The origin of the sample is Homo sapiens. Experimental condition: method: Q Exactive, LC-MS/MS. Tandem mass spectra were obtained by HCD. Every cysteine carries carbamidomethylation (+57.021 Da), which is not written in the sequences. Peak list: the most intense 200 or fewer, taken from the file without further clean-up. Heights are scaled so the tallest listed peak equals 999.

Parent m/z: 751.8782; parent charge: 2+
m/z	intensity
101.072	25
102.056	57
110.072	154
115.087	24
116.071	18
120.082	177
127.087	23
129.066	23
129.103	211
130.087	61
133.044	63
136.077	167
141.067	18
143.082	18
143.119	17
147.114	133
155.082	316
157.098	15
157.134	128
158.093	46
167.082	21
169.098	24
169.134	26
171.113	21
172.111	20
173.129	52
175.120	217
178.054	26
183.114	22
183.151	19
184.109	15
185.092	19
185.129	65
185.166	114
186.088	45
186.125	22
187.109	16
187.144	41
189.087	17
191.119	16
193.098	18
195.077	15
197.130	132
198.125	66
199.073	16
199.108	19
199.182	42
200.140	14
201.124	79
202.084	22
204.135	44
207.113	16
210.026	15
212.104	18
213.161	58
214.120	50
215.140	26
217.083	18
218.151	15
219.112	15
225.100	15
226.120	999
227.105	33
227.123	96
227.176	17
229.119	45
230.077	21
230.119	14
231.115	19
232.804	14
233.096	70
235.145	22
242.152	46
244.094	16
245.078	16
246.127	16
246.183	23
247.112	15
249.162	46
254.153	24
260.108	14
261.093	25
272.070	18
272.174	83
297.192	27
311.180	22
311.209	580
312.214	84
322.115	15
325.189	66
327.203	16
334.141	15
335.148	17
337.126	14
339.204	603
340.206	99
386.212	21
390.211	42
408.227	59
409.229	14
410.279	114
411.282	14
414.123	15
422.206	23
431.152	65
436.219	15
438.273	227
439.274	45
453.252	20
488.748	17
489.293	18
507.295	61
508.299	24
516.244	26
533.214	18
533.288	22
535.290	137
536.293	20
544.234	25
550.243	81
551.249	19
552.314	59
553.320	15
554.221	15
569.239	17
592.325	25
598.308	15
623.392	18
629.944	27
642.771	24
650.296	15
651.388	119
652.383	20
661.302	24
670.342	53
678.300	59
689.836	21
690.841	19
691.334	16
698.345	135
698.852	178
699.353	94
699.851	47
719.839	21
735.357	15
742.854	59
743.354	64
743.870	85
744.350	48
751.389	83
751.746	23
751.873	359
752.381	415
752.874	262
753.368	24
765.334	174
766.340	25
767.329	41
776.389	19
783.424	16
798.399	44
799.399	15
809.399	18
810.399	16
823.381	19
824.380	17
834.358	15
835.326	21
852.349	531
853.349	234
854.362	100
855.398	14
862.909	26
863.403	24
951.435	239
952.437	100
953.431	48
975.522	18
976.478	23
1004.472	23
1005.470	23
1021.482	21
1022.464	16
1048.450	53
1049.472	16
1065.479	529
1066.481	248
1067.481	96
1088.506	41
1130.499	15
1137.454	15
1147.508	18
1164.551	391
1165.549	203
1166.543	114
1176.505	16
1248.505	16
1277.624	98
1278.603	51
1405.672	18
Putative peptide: PGAIVNVSSQCSQR
Posterior probability: 99%
Close rivals: n/a
Modifications: only the fixed ones | Chemical formula: C60H103N21O22S | Monoisotopic mass: 1501.7307 Da | Precursor mass error: +7.4 ppm | Matched intensity: 56% | Cleavages seen: 11 of 13 | Species: Homo sapiens | Neutral mass: 1501.742 Da
Fragment matches: 175.12 is y1; 390.21 is y3; 550.24 is y4; 678.30 is y5; 765.33 is y6; 951.44 is y8; 1065.48 is y9; 1164.55 is y10; 1277.62 is y11; 155.08 is b2; 226.12 is b3; 339.20 is b4; 438.27 is b5; 552.31 is b6; 651.39 is b7; 158.09 is y1-NH3; 533.21 is y4-NH3; 834.36 is y7-H2O; 1048.45 is y9-NH3; 535.29 is b6-NH3; 127.09 is a2; 198.13 is a3; 311.21 is a4; 410.28 is a5; 623.39 is a7; 751.87 is p²⁺; 129.07 is int GA; 157.13 is int AI-CO; 169.10 is int VS-H2O; 185.13 is int AI; 185.17 is int IV-CO; 186.13 is int VN-CO; 187.11 is int VS; 213.16 is int IV; 214.12 is int VN; 242.15 is int GAI; 327.20 is int IVN; 101.07 is imm Q; 133.04 is imm C(cam); 227.12 is b3+i; 312.21 is a4+i; 340.21 is b4+i; 411.28 is a5+i; 439.27 is b5+i; 536.29 is b6-NH3+i; 551.25 is y4+i; 553.32 is b6+i; 752.38 is p²⁺+i; 766.34 is y6+i; 952.44 is y8+i; 1066.48 is y9+i; 1067.48 is y9+2i; 1165.55 is y10+i; 1166.54 is y10+2i